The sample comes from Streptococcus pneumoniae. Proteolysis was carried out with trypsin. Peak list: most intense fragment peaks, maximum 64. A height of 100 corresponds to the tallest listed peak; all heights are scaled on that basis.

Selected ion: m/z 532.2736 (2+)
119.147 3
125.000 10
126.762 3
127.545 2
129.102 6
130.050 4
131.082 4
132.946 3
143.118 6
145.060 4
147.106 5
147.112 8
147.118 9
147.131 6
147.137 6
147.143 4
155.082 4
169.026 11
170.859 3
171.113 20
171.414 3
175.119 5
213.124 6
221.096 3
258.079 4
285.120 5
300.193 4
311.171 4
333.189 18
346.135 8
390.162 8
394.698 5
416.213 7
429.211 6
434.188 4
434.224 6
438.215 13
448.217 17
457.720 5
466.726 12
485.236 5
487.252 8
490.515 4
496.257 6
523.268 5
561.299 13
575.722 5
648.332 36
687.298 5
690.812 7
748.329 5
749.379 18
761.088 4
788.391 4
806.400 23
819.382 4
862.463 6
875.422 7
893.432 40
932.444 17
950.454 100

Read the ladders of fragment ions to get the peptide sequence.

The 2+ precursor at m/z 532.2736 corresponds to a neutral mass of 1062.533 Da.

y series, C-terminal residue first, counted from water plus a proton (19.018):
y1 175.119: +156.101 = R
y3 333.189: +158.070 = a gap consistent with A + S, or G + T
y4 448.217: +115.028 = D
y5 561.299: +113.082 = L/I
y6 648.332: +87.033 = S
y7 749.379: +101.047 = T
y8 806.400: +57.021 = G
y9 893.432: +87.032 = S
y10 950.454: +57.022 = G
Last y -> MH+ (whole peptide): 113.09 = L/I

The b ladder begins at 1.007 (a proton) and is read from the N-terminus:
b2 171.113: +170.106 = a gap consistent with A + V, or G + L/I
b(n) 416.213: +245.100 = a gap consistent with M + N

These steps get as far as LGSGTSLD{158.070}R, leaving the gaps open. Mass does not tell L from I, so L stands for either.

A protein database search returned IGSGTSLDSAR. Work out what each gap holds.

SA accounts for the 158.070 gap (calc. 158.069).
Its calculated mass is 1062.531 Da, and the precursor gives 1062.533.

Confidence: high
Peak identities: 950.454 = y10; 893.432 = y9; 648.332 = y6; 806.400 = y8; 171.113 = b2; 749.379 = y7; 333.189 = y3; 448.217 = y4; 932.444 = y10-H2O; 561.299 = y5; 438.215 = y9-H2O++; 466.726 = y10-H2O++; 416.213 = b5; 875.422 = y9-H2O; 143.118 = a2; 175.119 = y1; 485.236 = b6-H2O; 394.698 = y8-H2O++; 523.268 = precursor-H2O++; 788.391 = y8-H2O; 145.060 = internal-GS